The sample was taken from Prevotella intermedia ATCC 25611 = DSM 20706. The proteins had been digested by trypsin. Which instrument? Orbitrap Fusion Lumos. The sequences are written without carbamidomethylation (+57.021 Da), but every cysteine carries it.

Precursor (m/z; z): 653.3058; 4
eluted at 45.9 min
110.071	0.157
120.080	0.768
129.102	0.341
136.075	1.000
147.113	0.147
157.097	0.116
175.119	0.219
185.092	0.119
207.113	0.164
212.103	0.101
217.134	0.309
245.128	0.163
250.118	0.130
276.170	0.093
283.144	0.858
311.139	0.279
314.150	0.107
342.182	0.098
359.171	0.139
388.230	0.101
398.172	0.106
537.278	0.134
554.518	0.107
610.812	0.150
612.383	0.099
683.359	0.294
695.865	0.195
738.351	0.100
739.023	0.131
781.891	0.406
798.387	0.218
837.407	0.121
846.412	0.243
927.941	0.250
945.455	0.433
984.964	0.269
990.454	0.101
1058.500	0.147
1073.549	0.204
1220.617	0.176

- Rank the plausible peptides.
  YFSPFNYEGDGLFKFDGTHVNR
Confidence: high
Not ruled out: none in contention

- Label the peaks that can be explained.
  175.119 (y1), 388.230 (y3), 683.359 (y6), 342.182 (y6(2+)), 798.387 (y7), 945.455 (y8), 1073.549 (y9), 537.278 (y9(2+)), 1220.617 (y10), 610.812 (y10(2+)), 695.865 (y12(2+)), 781.891 (y14(2+)), 846.412 (y15(2+)), 927.941 (y16(2+)), 984.964 (y17(2+)), 1058.500 (y18(2+)), 738.351 (y19(3+)), 311.139 (b2), 398.172 (b3), 837.407 (y15-18(2+)), 283.144 (a2), 157.097 (int. SP-28), 185.092 (int. SP), 217.134 (int. PF-28), 245.128 (int. PF), 276.170 (int. FK), 359.171 (int. PFN), 110.071 (H immonium), 120.080 (F immonium), 136.075 (Y immonium)

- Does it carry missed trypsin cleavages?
  The number of missed sites is 1: after K14.

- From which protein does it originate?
  Cell envelope biogenesis protein OmpA (CTM62_09110, A0A2D3L8F9), residues 1046 to 1067; the same sequence is also encoded elsewhere (other genes: 12).

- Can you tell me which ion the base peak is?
  Assignment for m/z 136.075: Y immonium, i.e. the immonium ion of tyrosine.

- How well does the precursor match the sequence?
  Calculated m/z: 653.3067; error: -1.3 ppm.